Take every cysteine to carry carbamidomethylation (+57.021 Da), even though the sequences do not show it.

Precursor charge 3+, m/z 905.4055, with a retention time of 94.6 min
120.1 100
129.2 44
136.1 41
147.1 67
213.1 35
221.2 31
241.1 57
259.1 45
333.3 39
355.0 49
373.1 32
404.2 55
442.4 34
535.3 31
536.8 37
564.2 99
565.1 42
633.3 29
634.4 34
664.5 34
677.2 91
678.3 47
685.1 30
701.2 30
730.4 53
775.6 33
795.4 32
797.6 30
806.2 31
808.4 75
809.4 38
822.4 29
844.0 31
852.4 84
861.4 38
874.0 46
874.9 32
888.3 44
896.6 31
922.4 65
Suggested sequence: EENPTVRPEDYVFTDNMICAGEK
Certainty: fairly high, 90%
Modifications: only the fixed ones
Elemental formula: C115H176N30O42S2
Calculated monoisotopic mass: 2713.2000 Da
Backbone bonds with an ion: 10 of 22
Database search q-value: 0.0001
Organism: Mus musculus
Precursor neutral mass: 2713.195 Da
Ion assignments: 147.1 y1 +K, 333.3 y3 +GE, 404.2 y4 +A, 564.2 y5 +C, 677.2 y6 +I, 808.4 y7 +M, 922.4 y8 +N, 896.6 y15++, 259.1 b2 +EE, 373.1 b3 +N, 241.1 b2-H2O, 120.1 immonium F, 136.1 immonium Y, 565.1 y5 M+1, 678.3 y6 M+1, 809.4 y7 M+1

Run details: The sample derives from Mus musculus. The study asks how the piRNA-guided protein MIWI2 directs de novo DNA methylation of young transposable elements in male foetal germ cells. Anti-HA affinity purifications from foetal testes of mice carrying HA-tagged SPOCD1 were compared with the same purification from wild-type testes to find SPOCD1-associated proteins, with lysates treated with benzonase. The digestion used trypsin. The fragmentation method was HCD, and the measurements were made on Orbitrap Fusion Lumos. Fragment masses are of low resolution, good to about 0.5 m/z.